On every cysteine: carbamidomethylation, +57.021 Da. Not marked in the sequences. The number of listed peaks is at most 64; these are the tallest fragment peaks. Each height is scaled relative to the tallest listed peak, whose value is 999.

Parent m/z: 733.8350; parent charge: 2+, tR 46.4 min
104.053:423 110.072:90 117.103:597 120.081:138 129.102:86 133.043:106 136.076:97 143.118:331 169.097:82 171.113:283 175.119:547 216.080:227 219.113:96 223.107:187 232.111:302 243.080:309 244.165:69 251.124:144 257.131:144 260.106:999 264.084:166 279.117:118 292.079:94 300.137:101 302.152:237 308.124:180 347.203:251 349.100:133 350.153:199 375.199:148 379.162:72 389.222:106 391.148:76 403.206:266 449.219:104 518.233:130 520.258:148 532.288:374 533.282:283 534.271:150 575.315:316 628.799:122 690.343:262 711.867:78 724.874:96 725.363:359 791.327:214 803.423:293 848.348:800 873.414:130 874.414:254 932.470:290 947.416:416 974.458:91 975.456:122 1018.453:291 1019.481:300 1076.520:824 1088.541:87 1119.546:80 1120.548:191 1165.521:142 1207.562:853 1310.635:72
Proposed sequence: VCMGSELDTVAER
P(correct): 99%
PTMs: only the fixed ones
Share of listed intensity explained: 36%
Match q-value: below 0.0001
Source protein: Glycerophosphoryl diester phosphodiesterase family protein (MXAN_2592, Q1D962)
Species: Myxococcus xanthus
Residues the ladder does not order: V1-C2, G4-S5, T9-V10, A11-E12
Fragment ions:
104.053,immonium M
133.043,immonium C(cam)
175.119,y1+
232.111,a2+
260.106,b2+
349.100,CMG internal
375.199,y3+
391.148,b3+
575.315,y5+
690.343,y6+
803.423,y7+
932.470,y8+
1076.520,y10+
1207.562,y11+

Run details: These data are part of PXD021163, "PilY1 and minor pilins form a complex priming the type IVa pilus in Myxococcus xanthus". This sample is of Myxococcus xanthus DK 1622 origin. Recorded for this sample: strain: DK1622 derivative. Enzyme used for proteolysis: trypsin. Run on Q Exactive.